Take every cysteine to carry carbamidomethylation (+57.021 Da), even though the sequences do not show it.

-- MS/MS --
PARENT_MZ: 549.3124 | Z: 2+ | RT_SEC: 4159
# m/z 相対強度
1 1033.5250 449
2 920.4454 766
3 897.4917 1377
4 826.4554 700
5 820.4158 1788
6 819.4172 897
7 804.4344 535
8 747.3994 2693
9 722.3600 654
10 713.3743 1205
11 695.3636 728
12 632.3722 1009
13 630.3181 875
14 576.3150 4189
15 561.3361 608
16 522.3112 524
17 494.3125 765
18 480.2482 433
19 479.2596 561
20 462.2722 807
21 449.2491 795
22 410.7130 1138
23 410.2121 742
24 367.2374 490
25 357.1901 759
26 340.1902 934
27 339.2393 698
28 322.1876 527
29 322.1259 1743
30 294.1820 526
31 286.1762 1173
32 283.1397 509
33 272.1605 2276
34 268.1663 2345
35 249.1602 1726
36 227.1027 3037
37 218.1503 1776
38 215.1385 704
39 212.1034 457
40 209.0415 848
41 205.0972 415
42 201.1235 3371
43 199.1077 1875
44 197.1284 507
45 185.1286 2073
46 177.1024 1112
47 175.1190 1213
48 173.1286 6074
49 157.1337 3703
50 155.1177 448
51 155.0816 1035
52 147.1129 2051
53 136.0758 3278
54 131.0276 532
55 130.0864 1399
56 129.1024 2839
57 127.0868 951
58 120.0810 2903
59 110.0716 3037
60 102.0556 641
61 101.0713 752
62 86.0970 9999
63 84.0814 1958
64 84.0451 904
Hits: {"SLALHPNAFK": "very high"}
Mods: none
Elemental formula: C51H80N14O13
Monoisotopic mass: 1096.6029 Da
Precursor mass error: +6.7 ppm
Intensity explained: 56%
Protein match: DNA-dependent protein kinase catalytic subunit (PRKDC, P78527)
Residues: 1065-1074
Organism: Homo sapiens
Observed mass: 1096.610 Da
Cleavage: one end was not made by the enzyme
Peaks accounted for: immonium K-NH3 at 84.0814, immonium L/I at 86.0970, immonium H at 110.0716, immonium F at 120.0810, y1-H2O at 129.1024, y1-NH3 at 130.0864, y1 at 147.1129, int. LA-CO at 157.1337, a2 at 173.1286, int. LA at 185.1286, b2 at 201.1235, int. PN at 212.1034, b3 at 272.1605, int. PNA at 283.1397, y2 at 294.1820, int. ALH at 322.1876, y6++ at 357.1901, b4-H2O at 367.2374, y8++ at 449.2491, y4 at 479.2596, y5 at 576.3150, y6 at 713.3743, b8 at 804.4344, y7 at 826.4554, y8 at 897.4917

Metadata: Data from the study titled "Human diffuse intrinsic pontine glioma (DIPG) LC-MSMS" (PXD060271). The biological source of the sample is Homo sapiens. Experimental condition: material: cells; extract: anti-Flag immunoprecipitation. Digestion enzyme: trypsin. Setup: Q Exactive HF, HCD.